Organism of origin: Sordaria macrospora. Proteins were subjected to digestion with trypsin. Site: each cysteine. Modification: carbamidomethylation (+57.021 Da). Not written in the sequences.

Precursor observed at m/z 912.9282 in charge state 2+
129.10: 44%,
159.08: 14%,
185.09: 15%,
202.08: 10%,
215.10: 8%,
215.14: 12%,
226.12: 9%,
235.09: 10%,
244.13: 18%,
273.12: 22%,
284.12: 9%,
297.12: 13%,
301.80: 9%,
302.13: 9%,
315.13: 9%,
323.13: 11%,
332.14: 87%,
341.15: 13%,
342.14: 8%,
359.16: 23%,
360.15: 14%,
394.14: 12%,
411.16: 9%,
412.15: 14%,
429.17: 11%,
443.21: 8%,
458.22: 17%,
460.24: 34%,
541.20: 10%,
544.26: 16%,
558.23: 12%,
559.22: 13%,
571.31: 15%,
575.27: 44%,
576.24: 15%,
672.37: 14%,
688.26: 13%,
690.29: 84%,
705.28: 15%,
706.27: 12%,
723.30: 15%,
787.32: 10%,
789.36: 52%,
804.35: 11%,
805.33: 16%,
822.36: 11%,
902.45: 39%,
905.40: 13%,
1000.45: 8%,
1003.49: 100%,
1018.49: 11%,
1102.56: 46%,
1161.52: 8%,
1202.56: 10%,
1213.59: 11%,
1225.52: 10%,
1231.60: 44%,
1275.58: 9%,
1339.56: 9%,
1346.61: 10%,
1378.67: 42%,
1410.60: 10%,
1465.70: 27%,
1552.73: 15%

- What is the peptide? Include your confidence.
  * TGNSSFEVTLVDN(deam)KPSE, probability 0.99

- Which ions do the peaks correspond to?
  b2	159.08
PS internal	185.09
NS internal	202.08
VD internal	215.10
TL internal	215.14
y2	235.09
N(deam)K internal	244.13
b3	273.12
y3	332.14
b4-H2O	342.14
DN(deam)K internal	359.16
b4	360.15
b5-H2O	429.17
VDN(deam)K internal	458.22
y4	460.24
y5	575.27
b6-H2O	576.24
y6	690.29
b7-H2O	705.28
b7-NH3	706.27
b7	723.30
y7	789.36
b8-H2O	804.35
b8-NH3	805.33
b8	822.36
y8	902.45
b9-H2O	905.40
y9	1003.49
b10-H2O	1018.49
y10	1102.56
y11-H2O	1213.59
y11	1231.60
y12	1378.67
y13	1465.70
y14	1552.73

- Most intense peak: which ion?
  The peak at m/z 1003.49 comes from y9, that is, the last 9 residues (TLVDNKPSE), charge 1+.

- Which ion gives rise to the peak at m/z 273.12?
  m/z 273.12 is b3: the first 3 residues (TGN), charge 1+.